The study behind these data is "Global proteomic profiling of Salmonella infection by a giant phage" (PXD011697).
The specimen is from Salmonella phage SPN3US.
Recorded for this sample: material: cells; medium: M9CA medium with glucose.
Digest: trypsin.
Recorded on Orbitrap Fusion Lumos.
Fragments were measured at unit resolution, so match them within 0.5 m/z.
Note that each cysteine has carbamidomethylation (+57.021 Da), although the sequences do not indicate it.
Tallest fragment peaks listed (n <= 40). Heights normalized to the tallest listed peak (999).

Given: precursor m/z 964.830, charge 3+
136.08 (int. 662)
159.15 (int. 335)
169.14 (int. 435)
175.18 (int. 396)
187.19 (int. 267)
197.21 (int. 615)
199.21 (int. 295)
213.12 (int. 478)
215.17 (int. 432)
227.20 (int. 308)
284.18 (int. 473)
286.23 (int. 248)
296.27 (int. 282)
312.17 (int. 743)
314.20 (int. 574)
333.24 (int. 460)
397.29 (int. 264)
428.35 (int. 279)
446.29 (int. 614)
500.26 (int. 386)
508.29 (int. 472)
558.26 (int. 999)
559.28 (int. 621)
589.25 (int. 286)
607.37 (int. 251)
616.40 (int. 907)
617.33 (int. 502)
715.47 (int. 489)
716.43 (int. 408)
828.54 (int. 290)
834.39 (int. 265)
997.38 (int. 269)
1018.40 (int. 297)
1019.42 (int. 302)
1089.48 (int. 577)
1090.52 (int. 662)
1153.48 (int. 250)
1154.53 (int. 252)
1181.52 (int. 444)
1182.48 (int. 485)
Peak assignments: y1 at 175.18 | y3 at 333.24 | y4 at 446.29 | y6 at 616.40 | y7 at 715.47 | y8 at 828.54 | b3 at 286.23 | b10 at 1018.40 | b11 at 1181.52 | b20²⁺ at 1089.48 | y4-H2O at 428.35 | b4-H2O at 397.29 | Y immonium at 136.08
Ranked matches: {"ALTERN[Deamidated]GFAGYPVVTEDNELVGIITGR": "long shot", "ALTER[Deamidated]NGFAGYPVVTEDNELVGIITGR": "long shot"}
Measured neutral mass: 2891.468 Da